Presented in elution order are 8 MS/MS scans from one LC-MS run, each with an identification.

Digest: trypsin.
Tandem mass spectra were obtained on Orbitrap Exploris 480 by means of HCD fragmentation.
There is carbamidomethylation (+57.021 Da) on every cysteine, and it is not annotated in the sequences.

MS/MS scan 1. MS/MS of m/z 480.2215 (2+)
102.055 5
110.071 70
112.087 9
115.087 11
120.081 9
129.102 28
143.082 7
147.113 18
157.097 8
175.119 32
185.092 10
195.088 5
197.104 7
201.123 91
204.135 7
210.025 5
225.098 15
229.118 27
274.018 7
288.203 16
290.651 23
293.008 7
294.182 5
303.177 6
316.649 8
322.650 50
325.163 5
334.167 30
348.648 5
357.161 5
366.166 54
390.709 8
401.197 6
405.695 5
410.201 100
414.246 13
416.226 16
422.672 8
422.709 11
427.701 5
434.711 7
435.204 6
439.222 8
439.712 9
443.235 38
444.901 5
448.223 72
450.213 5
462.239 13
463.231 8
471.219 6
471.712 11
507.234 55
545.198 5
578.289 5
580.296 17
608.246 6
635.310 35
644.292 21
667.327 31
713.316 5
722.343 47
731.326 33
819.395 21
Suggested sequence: DLSHGM[+15.9949]QR
Conf.: 0.99
Chemical formula: C37H62N14O14S
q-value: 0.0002
What each peak is:
102.055 5 none
110.071 70 immonium H
112.087 9 immonium R-NH3
115.087 11 none
120.081 9 none
129.102 28 none
143.082 7 none
147.113 18 none
157.097 8 none
175.119 32 y1
185.092 10 none
195.088 5 none
197.104 7 none
201.123 91 a2
204.135 7 none
210.025 5 none
225.098 15 none
229.118 27 b2
274.018 7 none
288.203 16 none
290.651 23 y5-CH4SO(2+)
293.008 7 none
294.182 5 none
303.177 6 y2
316.649 8 none
322.650 50 y5(2+)
325.163 5 none
334.167 30 y6-CH4SO(2+)
348.648 5 none
357.161 5 y6-H2O(2+)
366.166 54 y6(2+)
390.709 8 y7-CH4SO(2+)
401.197 6 none
405.695 5 none
410.201 100 none
414.246 13 none
416.226 16 none
422.672 8 none
422.709 11 y7(2+)
427.701 5 none
434.711 7 none
435.204 6 none
439.222 8 none
439.712 9 none
443.235 38 y4-CH4SO
444.901 5 none
448.223 72 precursor-CH4SO(2+)
450.213 5 y3
462.239 13 none
463.231 8 none
471.219 6 precursor-H2O(2+)
471.712 11 precursor-NH3(2+)
507.234 55 y4
545.198 5 none
578.289 5 none
580.296 17 y5-CH4SO
608.246 6 none
635.310 35 none
644.292 21 y5
667.327 31 y6-CH4SO
713.316 5 y6-H2O
722.343 47 none
731.326 33 y6
819.395 21 none

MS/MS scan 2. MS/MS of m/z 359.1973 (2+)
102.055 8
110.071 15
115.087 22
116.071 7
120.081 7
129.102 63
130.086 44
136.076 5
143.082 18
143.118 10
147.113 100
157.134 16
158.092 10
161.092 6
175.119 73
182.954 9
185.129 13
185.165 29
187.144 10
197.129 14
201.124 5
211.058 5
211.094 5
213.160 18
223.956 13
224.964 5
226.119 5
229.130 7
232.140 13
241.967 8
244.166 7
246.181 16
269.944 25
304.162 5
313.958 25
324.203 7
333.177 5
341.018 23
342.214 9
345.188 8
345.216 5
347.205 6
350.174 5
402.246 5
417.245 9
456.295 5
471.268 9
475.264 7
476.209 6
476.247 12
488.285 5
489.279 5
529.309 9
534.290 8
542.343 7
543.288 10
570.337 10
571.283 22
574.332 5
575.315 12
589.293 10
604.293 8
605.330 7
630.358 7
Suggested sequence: AAVETAR
Conf.: 0.90
Chemical formula: C29H52N10O11
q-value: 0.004
What each peak is:
102.055 8 immonium E
110.071 15 none
115.087 22 a2
116.071 7 none
120.081 7 none
129.102 63 none
130.086 44 none
136.076 5 none
143.082 18 b2
143.118 10 none
147.113 100 none
157.134 16 none
158.092 10 y1-NH3
161.092 6 none
175.119 73 y1
182.954 9 none
185.129 13 none
185.165 29 none
187.144 10 none
197.129 14 none
201.124 5 none
211.058 5 none
211.094 5 none
213.160 18 none
223.956 13 none
224.964 5 none
226.119 5 none
229.130 7 y2-NH3
232.140 13 none
241.967 8 none
244.166 7 none
246.181 16 none
269.944 25 none
304.162 5 none
313.958 25 none
324.203 7 none
333.177 5 none
341.018 23 none
342.214 9 none
345.188 8 none
345.216 5 none
347.205 6 y3
350.174 5 none
402.246 5 none
417.245 9 none
456.295 5 none
471.268 9 none
475.264 7 none
476.209 6 none
476.247 12 y4
488.285 5 none
489.279 5 none
529.309 9 none
534.290 8 none
542.343 7 none
543.288 10 none
570.337 10 none
571.283 22 none
574.332 5 none
575.315 12 y5
589.293 10 none
604.293 8 none
605.330 7 none
630.358 7 none

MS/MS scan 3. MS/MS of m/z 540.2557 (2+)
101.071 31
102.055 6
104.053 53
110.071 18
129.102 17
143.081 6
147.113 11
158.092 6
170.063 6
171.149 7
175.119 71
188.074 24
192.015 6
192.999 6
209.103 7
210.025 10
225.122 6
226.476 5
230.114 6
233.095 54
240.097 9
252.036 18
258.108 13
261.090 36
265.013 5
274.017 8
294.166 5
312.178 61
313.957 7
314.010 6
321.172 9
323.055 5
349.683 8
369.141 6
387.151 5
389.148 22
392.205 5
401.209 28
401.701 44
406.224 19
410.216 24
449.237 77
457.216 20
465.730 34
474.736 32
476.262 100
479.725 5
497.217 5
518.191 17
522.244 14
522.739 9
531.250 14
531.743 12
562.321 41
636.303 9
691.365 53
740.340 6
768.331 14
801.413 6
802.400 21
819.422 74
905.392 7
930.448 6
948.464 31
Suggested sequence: MEQELHHR
Conf.: 0.99
Chemical formula: C44H70N16O14S
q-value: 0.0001
What each peak is:
101.071 31 immonium Q
102.055 6 immonium E
104.053 53 immonium M
110.071 18 immonium H
129.102 17 none
143.081 6 none
147.113 11 none
158.092 6 y1-NH3
170.063 6 none
171.149 7 none
175.119 71 y1
188.074 24 none
192.015 6 none
192.999 6 none
209.103 7 none
210.025 10 none
225.122 6 none
226.476 5 none
230.114 6 EQ-CO internal
233.095 54 a2
240.097 9 EQ-H2O internal
252.036 18 none
258.108 13 EQ internal
261.090 36 b2
265.013 5 none
274.017 8 none
294.166 5 y2-H2O
312.178 61 y2
313.957 7 none
314.010 6 none
321.172 9 none
323.055 5 none
349.683 8 none
369.141 6 EQE-H2O internal
387.151 5 EQE internal
389.148 22 b3
392.205 5 none
401.209 28 y6-H2O(2+)
401.701 44 y6-NH3(2+)
406.224 19 none
410.216 24 y6(2+)
449.237 77 y3
457.216 20 none
465.730 34 y7-H2O(2+)
474.736 32 y7(2+)
476.262 100 none
479.725 5 none
497.217 5 none
518.191 17 b4
522.244 14 none
522.739 9 none
531.250 14 precursor-H2O(2+)
531.743 12 precursor-NH3(2+)
562.321 41 y4
636.303 9 none
691.365 53 y5
740.340 6 a6
768.331 14 b6
801.413 6 y6-H2O
802.400 21 y6-NH3
819.422 74 y6
905.392 7 b7
930.448 6 y7-H2O
948.464 31 y7

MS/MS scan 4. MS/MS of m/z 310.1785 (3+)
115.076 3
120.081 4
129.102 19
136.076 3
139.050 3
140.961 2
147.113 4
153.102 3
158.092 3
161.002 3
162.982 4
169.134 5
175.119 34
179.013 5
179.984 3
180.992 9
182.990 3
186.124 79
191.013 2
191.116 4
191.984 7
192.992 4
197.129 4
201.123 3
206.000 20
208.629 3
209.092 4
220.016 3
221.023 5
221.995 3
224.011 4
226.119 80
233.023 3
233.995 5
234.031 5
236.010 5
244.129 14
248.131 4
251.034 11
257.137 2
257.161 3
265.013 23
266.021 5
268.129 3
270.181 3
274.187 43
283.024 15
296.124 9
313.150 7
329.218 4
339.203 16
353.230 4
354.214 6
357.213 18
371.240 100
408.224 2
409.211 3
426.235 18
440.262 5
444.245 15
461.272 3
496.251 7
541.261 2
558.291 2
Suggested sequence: DKLSNPVR
Conf.: 0.99
Chemical formula: C39H69N13O13
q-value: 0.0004
What each peak is:
115.076 3 none
120.081 4 none
129.102 19 none
136.076 3 none
139.050 3 none
140.961 2 none
147.113 4 none
153.102 3 none
158.092 3 y1-NH3
161.002 3 none
162.982 4 none
169.134 5 PV-CO internal
175.119 34 y1
179.013 5 none
179.984 3 none
180.992 9 none
182.990 3 none
186.124 79 y3(2+)
191.013 2 none
191.116 4 none
191.984 7 none
192.992 4 none
197.129 4 PV internal
201.123 3 LS internal
206.000 20 none
208.629 3 none
209.092 4 none
220.016 3 none
221.023 5 none
221.995 3 none
224.011 4 none
226.119 80 b2-H2O
233.023 3 none
233.995 5 none
234.031 5 none
236.010 5 none
244.129 14 b2
248.131 4 none
251.034 11 none
257.137 2 none
257.161 3 y2-NH3
265.013 23 none
266.021 5 none
268.129 3 none
270.181 3 none
274.187 43 y2
283.024 15 none
296.124 9 none
313.150 7 none
329.218 4 a3
339.203 16 b3-H2O
353.230 4 y3-H2O
354.214 6 y3-NH3
357.213 18 b3
371.240 100 y3
408.224 2 none
409.211 3 none
426.235 18 b4-H2O
440.262 5 none
444.245 15 b4
461.272 3 none
496.251 7 none
541.261 2 b5-NH3
558.291 2 b5

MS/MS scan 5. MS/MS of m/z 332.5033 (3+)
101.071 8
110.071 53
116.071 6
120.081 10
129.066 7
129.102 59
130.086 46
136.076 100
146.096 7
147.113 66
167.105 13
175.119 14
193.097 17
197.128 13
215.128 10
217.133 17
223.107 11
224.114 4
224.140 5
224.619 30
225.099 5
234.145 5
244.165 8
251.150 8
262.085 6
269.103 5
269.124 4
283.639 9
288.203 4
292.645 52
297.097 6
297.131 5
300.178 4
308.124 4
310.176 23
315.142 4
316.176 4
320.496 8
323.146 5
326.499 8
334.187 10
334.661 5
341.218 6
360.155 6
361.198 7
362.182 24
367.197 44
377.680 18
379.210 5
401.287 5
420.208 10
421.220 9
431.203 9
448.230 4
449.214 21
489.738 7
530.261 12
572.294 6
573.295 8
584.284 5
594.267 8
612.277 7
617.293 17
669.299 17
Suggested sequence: QLHSYGYK
Conf.: 0.99
Chemical formula: C46H66N12O13
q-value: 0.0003
What each peak is:
101.071 8 a1
110.071 53 immonium H
116.071 6 none
120.081 10 none
129.066 7 none
129.102 59 y1-H2O
130.086 46 y1-NH3
136.076 100 immonium Y
146.096 7 none
147.113 66 y1
167.105 13 none
175.119 14 none
193.097 17 none
197.128 13 none
215.128 10 none
217.133 17 none
223.107 11 none
224.114 4 none
224.140 5 b2-H2O
224.619 30 b4-H2O(2+)
225.099 5 HS internal
234.145 5 none
244.165 8 none
251.150 8 LH internal
262.085 6 none
269.103 5 none
269.124 4 none
283.639 9 none
288.203 4 none
292.645 52 none
297.097 6 none
297.131 5 none
300.178 4 none
308.124 4 SYG internal
310.176 23 y2
315.142 4 none
316.176 4 none
320.496 8 none
323.146 5 none
326.499 8 precursor-H2O(3+)
334.187 10 none
334.661 5 b6-H2O(2+)
341.218 6 none
360.155 6 none
361.198 7 b3-H2O
362.182 24 b3-NH3
367.197 44 y3
377.680 18 y6(2+)
379.210 5 b3
401.287 5 none
420.208 10 none
421.220 9 none
431.203 9 none
448.230 4 b4-H2O
449.214 21 b4-NH3
489.738 7 none
530.261 12 y4
572.294 6 none
573.295 8 none
584.284 5 none
594.267 8 none
612.277 7 b5-NH3
617.293 17 y5
669.299 17 b6-NH3

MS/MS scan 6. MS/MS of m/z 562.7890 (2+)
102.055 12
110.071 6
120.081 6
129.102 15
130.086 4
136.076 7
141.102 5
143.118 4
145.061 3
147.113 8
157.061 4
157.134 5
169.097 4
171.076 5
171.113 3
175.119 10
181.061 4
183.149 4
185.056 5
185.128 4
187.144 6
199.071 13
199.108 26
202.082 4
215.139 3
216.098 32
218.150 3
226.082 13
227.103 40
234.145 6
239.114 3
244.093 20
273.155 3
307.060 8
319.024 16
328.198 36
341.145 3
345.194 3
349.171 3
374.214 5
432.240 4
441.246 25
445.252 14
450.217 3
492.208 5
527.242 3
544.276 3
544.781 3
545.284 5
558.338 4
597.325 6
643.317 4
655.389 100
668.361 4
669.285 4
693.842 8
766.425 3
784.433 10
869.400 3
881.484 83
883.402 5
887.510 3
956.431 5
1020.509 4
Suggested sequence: NEPEPIAAQR
Conf.: 0.99
Chemical formula: C47H77N15O17
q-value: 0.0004
What each peak is:
102.055 12 immonium E
110.071 6 none
120.081 6 none
129.102 15 none
130.086 4 none
136.076 7 none
141.102 5 none
143.118 4 none
145.061 3 none
147.113 8 none
157.061 4 none
157.134 5 IA-CO internal
169.097 4 none
171.076 5 none
171.113 3 none
175.119 10 y1
181.061 4 none
183.149 4 none
185.056 5 none
185.128 4 IA internal
187.144 6 none
199.071 13 none
199.108 26 EP-CO internal
202.082 4 none
215.139 3 none
216.098 32 a2
218.150 3 none
226.082 13 b2-H2O
227.103 40 EP internal
234.145 6 none
239.114 3 none
244.093 20 b2
273.155 3 none
307.060 8 none
319.024 16 none
328.198 36 y6(2+)
341.145 3 b3
345.194 3 none
349.171 3 none
374.214 5 y3
432.240 4 y8-H2O(2+)
441.246 25 y8(2+)
445.252 14 y4
450.217 3 none
492.208 5 none
527.242 3 none
544.276 3 none
544.781 3 none
545.284 5 none
558.338 4 y5
597.325 6 none
643.317 4 none
655.389 100 y6
668.361 4 none
669.285 4 none
693.842 8 none
766.425 3 y7-H2O
784.433 10 y7
869.400 3 none
881.484 83 y8
883.402 5 none
887.510 3 none
956.431 5 none
1020.509 4 none

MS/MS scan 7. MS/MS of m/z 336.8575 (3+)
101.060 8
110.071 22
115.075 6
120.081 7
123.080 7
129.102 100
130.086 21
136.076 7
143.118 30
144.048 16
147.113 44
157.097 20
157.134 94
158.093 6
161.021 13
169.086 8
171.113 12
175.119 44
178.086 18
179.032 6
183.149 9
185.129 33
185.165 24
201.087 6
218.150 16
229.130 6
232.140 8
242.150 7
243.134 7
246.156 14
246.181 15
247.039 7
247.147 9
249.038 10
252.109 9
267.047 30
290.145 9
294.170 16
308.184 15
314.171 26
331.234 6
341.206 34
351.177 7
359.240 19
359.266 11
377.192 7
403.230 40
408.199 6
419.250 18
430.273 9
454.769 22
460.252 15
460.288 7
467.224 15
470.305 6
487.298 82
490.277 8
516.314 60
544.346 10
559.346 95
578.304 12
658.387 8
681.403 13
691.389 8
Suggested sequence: VNHGLELAR
Conf.: 0.90
Chemical formula: C43H73N15O13
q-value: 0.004
What each peak is:
101.060 8 none
110.071 22 immonium H
115.075 6 none
120.081 7 none
123.080 7 none
129.102 100 none
130.086 21 none
136.076 7 none
143.118 30 none
144.048 16 none
147.113 44 none
157.097 20 none
157.134 94 none
158.093 6 y1-NH3
161.021 13 none
169.086 8 none
171.113 12 none
175.119 44 y1
178.086 18 none
179.032 6 none
183.149 9 none
185.129 33 none
185.165 24 none
201.087 6 none
218.150 16 none
229.130 6 y2-NH3
232.140 8 none
242.150 7 none
243.134 7 none
246.156 14 y2
246.181 15 none
247.039 7 none
247.147 9 none
249.038 10 none
252.109 9 none
267.047 30 none
290.145 9 none
294.170 16 none
308.184 15 none
314.171 26 none
331.234 6 none
341.206 34 none
351.177 7 b3
359.240 19 y3
359.266 11 none
377.192 7 none
403.230 40 none
408.199 6 b4
419.250 18 none
430.273 9 none
454.769 22 none
460.252 15 none
460.288 7 none
467.224 15 none
470.305 6 none
487.298 82 none
490.277 8 none
516.314 60 none
544.346 10 none
559.346 95 none
578.304 12 none
658.387 8 y6
681.403 13 none
691.389 8 none

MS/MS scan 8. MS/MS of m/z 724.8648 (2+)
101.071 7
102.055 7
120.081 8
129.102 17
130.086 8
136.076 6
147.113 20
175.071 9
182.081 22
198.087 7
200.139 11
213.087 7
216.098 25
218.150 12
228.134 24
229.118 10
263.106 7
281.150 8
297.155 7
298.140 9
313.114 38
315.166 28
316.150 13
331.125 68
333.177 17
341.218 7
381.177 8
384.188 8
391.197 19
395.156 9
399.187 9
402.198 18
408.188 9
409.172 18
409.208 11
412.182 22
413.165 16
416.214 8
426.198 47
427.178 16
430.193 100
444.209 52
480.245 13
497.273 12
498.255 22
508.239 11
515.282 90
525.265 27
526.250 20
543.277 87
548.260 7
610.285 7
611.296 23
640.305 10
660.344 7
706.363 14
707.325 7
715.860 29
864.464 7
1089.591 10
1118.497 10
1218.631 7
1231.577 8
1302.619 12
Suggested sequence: ETESSAVREELAK
Conf.: 0.90
Chemical formula: C59H101N17O25
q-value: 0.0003
What each peak is:
101.071 7 none
102.055 7 a1
120.081 8 none
129.102 17 y1-H2O
130.086 8 y1-NH3
136.076 6 none
147.113 20 y1
175.071 9 none
182.081 22 none
198.087 7 none
200.139 11 y2-H2O
213.087 7 b2-H2O
216.098 25 none
218.150 12 y2
228.134 24 none
229.118 10 none
263.106 7 none
281.150 8 none
297.155 7 none
298.140 9 none
313.114 38 none
315.166 28 none
316.150 13 none
331.125 68 none
333.177 17 none
341.218 7 none
381.177 8 none
384.188 8 none
391.197 19 none
395.156 9 none
399.187 9 none
402.198 18 none
408.188 9 none
409.172 18 none
409.208 11 none
412.182 22 none
413.165 16 none
416.214 8 none
426.198 47 none
427.178 16 none
430.193 100 none
444.209 52 none
480.245 13 none
497.273 12 none
498.255 22 none
508.239 11 none
515.282 90 none
525.265 27 none
526.250 20 none
543.277 87 none
548.260 7 none
610.285 7 none
611.296 23 none
640.305 10 none
660.344 7 y12(2+)
706.363 14 none
707.325 7 none
715.860 29 precursor-H2O(2+)
864.464 7 none
1089.591 10 y10
1118.497 10 b10
1218.631 7 y11
1231.577 8 b11
1302.619 12 b12